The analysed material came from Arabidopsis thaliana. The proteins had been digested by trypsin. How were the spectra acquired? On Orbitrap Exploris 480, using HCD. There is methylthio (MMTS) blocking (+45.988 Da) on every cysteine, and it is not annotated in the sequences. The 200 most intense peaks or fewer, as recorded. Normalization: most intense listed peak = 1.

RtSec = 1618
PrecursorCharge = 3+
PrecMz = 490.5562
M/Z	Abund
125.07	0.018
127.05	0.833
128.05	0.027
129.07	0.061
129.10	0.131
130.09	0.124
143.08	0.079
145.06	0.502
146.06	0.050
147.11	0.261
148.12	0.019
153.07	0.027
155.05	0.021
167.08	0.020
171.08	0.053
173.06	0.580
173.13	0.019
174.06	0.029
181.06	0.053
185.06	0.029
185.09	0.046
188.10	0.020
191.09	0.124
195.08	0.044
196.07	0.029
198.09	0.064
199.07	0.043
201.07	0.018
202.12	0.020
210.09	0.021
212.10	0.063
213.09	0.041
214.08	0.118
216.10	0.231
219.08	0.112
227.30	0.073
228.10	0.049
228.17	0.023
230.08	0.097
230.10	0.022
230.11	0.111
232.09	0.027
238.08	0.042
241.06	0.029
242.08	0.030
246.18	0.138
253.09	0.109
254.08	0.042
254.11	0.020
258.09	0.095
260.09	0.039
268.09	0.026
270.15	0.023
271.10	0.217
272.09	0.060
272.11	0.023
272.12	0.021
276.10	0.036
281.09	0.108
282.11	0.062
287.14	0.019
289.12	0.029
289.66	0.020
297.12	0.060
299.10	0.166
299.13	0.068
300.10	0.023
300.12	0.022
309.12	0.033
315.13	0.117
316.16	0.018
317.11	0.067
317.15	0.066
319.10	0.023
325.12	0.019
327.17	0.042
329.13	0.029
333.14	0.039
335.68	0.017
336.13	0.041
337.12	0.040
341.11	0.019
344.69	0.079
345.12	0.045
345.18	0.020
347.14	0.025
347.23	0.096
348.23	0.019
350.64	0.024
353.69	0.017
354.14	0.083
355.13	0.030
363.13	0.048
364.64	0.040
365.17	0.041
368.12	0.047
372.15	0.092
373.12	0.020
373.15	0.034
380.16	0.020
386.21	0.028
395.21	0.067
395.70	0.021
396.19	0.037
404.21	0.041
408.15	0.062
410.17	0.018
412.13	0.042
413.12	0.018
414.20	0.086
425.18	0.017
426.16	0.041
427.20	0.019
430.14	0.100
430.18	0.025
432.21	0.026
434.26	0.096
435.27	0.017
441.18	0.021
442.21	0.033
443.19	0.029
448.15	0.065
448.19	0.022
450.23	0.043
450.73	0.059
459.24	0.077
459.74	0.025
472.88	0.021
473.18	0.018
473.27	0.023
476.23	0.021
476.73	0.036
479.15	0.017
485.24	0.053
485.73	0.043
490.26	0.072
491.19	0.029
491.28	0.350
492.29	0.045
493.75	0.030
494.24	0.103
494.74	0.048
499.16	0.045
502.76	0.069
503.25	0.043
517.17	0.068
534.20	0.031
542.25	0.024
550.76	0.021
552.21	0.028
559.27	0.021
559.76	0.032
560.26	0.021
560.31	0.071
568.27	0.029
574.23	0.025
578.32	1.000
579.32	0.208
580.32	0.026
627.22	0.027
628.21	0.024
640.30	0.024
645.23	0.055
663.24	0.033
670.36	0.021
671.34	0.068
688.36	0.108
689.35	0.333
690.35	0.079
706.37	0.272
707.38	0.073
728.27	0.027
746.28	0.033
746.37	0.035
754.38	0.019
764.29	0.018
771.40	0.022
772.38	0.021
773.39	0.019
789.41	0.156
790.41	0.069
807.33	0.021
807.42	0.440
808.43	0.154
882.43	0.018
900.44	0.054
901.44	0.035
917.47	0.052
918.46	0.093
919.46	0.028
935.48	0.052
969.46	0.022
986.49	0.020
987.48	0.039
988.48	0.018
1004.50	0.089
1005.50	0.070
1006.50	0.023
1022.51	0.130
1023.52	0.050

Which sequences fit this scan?
GDGSMSQTQSGSTVK - firm

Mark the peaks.
578.32,y6
173.06,b2
145.06,a2
807.42,y8
689.35,y7-NH3
706.37,y7
147.11,y1
216.10,SQ internal
579.32,y6 M+1
299.10,b4-H2O
789.41,y8-H2O
808.43,y8 M+1
246.18,y2
129.10,y1-H2O
1022.51,y10
191.09,SM-CO internal
130.09,y1-NH3
214.08,SGS-H2O internal
219.08,SM internal
230.11,QT internal
688.36,y7-H2O
430.14,b5-H2O
230.08,b3
434.26,y4
347.23,y3
258.09,GSM-H2O internal
918.46,y9-NH3
1004.50,y10-H2O
414.20,y12 3+
690.35,y7-NH3 M+1
344.69,y7-H2O 2+
459.24,y9-H2O 2+
707.38,y7 M+1
560.31,y6-H2O
502.76,y10-H2O 2+
299.13,SQT-H2O internal
517.17,b6-H2O
395.21,y8-H2O 2+
317.11,b4
317.15,SQT internal
448.15,b5
198.09,SQ-H2O internal
212.10,QT-H2O internal
645.23,b7-H2O
935.48,y9
917.47,y9-H2O
146.06,a2 M+1
1023.52,y10 M+1
363.13,GSMS internal
503.25,y10-H2O 2+ M+1
404.21,y8 2+
260.09,DGS internal
333.14,SGST internal
276.10,GSM internal
663.24,b7
746.28,b8-H2O
242.08,DGS-H2O internal
174.06,b2 M+1
289.12,a4
329.13,MSQ-H2O internal
568.27,y11-H2O 2+
919.46,y9-NH3 M+1
232.09,SGS internal
580.32,y6 M+2
347.14,MSQ internal
459.74,y9-H2O 2+ M+1
640.30,y13-H2O 2+
300.10,b4-H2O M+1
473.27,y5-H2O
228.17,y2-H2O
448.19,MSQT internal
395.70,y8-NH3 2+
155.05,b2-H2O
188.10,SQ-CO internal
289.66,y6 2+
202.12,QT-CO internal
348.23,y3 M+1
148.12,y1 M+1
764.29,b8
201.07,SM-H2O internal
353.69,y7 2+
435.27,y4 M+1